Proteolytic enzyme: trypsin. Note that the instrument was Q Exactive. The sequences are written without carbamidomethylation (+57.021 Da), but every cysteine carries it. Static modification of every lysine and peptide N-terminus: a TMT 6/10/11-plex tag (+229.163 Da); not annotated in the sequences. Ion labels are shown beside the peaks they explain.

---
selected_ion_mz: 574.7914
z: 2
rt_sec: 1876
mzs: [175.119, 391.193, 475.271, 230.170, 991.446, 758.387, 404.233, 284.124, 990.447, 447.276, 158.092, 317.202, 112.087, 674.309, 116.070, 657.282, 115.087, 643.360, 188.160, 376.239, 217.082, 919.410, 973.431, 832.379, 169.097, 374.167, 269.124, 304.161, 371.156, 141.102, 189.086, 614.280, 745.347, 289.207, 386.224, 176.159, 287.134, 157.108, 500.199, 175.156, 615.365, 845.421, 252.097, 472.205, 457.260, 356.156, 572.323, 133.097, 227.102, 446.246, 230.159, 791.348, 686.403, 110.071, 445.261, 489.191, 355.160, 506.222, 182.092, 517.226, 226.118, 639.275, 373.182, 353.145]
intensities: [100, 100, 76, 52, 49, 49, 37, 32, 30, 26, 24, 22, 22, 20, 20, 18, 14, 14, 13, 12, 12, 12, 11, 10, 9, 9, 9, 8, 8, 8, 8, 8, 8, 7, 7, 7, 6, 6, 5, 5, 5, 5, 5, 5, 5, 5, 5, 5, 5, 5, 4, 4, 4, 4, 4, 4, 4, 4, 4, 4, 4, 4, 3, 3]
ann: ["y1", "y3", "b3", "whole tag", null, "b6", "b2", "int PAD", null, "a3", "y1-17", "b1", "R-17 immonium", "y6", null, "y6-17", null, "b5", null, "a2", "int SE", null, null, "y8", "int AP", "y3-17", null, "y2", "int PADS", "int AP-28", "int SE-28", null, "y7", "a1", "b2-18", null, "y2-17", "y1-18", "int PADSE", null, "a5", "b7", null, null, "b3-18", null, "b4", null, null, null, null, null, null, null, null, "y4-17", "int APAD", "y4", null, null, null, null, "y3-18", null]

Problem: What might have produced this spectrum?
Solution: SSAPADSER
How sure: almost certain, 99%

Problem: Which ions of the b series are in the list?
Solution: b1, b2, b3, b4, b5, b6 and b7.

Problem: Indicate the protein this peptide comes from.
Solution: G patch domain-containing protein 8 (GPATCH8, Q9UKJ3), residues 721 to 729.

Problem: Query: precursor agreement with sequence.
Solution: Referenced to the computed m/z of 574.7909, the error is +0.9 ppm.

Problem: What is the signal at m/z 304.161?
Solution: The peak at m/z 304.161 is assigned to y2, which represents the last 2 residues (ER), charge 1+.